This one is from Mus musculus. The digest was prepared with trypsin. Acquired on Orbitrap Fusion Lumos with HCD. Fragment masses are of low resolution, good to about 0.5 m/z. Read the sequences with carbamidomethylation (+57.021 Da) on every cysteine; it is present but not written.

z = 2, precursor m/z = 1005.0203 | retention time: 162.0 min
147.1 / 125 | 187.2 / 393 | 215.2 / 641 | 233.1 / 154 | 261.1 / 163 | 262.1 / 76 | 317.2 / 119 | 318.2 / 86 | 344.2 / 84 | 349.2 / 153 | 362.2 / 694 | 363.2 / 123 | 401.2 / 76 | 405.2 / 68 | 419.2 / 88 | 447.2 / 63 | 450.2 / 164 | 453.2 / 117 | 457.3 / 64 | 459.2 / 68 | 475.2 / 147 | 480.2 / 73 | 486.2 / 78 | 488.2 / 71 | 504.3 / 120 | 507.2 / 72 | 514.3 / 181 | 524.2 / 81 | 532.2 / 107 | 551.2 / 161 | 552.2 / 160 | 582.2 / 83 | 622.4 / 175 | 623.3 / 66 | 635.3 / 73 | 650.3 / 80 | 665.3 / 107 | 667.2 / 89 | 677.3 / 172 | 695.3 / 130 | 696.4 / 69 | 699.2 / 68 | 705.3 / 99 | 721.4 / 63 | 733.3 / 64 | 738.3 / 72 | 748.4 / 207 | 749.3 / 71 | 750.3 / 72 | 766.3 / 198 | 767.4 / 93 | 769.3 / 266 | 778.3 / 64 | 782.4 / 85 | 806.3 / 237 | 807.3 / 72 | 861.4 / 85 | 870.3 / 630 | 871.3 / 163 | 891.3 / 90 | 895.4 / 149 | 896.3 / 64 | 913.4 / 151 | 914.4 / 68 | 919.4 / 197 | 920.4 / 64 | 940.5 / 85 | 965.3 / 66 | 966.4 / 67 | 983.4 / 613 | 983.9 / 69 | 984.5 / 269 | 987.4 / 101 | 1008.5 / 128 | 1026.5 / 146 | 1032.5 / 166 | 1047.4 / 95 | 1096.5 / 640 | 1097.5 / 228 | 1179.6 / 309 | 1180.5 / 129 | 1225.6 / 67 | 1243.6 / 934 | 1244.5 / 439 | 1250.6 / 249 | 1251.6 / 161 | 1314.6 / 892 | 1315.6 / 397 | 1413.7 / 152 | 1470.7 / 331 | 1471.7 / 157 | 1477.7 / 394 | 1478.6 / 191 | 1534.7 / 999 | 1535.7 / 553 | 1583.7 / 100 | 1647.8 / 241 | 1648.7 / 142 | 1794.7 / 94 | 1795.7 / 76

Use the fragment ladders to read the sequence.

In neutral form, the 2+ precursor at m/z 1005.0203 has a mass of 2008.026 Da.

y series read C-terminus first; origin at water plus a proton (19.018):
y1 147.1: +128.1 = K/Q
y2 262.1: +115.0 = D
y3 349.2: +87.1 = S
y4 450.2: +101.0 = T
y5 551.2: +101.0 = T
y7 769.3: +218.1 = possibly A + F, or A + M(+15.99), or M + S (order not shown)
y8 870.3: +101.0 = T
y9 983.4: +113.1 = L/I
y10 1096.5: +113.1 = L/I
y11 1243.6: +147.1 = F
y12 1314.6: +71.0 = A
y13 1477.7: +163.1 = Y
y14 1534.7: +57.0 = G
y15 1647.8: +113.1 = L/I
y16 1794.7: +146.9 = F
Delta mass, final y ion to intact peptide (MH+): 214.3 = possibly D + V, or L/I + T (order not shown)

b series, reading in from the N-terminus, initial value a proton (1.007):
b2 215.2: +214.2 = possibly D + V, or L/I + T (order not shown)
b3 362.2: +147.0 = F
b4 475.2: +113.0 = L/I
b5 532.2: +57.0 = G
b6 695.3: +163.1 = Y
b7 766.3: +71.0 = A
b8 913.4: +147.1 = F
b9 1026.5: +113.1 = L/I

From these steps alone: <gap 214.2>FLGYAFLLT<gap 218.1>TTSD(K/Q). L = Leu or Ile.

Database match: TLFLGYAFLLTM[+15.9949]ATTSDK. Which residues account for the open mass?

- TL: calculated 214.132, observed 214.2
- M[+15.9949]A: calculated 218.073, observed 218.1
The whole peptide comes to 2008.023 Da, against 2008.026 measured.

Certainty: very high
Assigned peaks: {"147.1": "y1", "187.2": "a2", "215.2": "b2", "262.1": "y2", "344.2": "b3-18", "349.2": "y3", "362.2": "b3", "363.2": "b3 M+1", "447.2": "a4", "450.2": "y4", "457.3": "b4-18", "475.2": "b4", "504.3": "a5", "514.3": "b5-18", "532.2": "b5", "551.2": "y5", "622.4": "y6 or y11^2+", "667.2": "a6", "677.3": "b6-18", "695.3": "b6", "696.4": "b6 M+1", "738.3": "a7", "748.4": "b7-18", "766.3": "b7", "767.4": "b7 M+1", "769.3": "y7", "870.3": "y8", "871.3": "y8 M+1", "895.4": "b8-18", "896.3": "b8-18 M+1", "913.4": "b8", "914.4": "b8 M+1", "965.3": "y9-18", "966.4": "y9-17", "983.4": "y9", "1008.5": "b9-18", "1026.5": "b9", "1096.5": "y10", "1097.5": "y10 M+1", "1225.6": "y11-18", "1243.6": "y11", "1244.5": "y11 M+1", "1314.6": "y12", "1315.6": "y12 M+1", "1477.7": "y13", "1478.6": "y13 M+1", "1534.7": "y14", "1535.7": "y14 M+1", "1647.8": "y15", "1648.7": "y15 M+1", "1794.7": "y16", "1795.7": "y16 M+1"}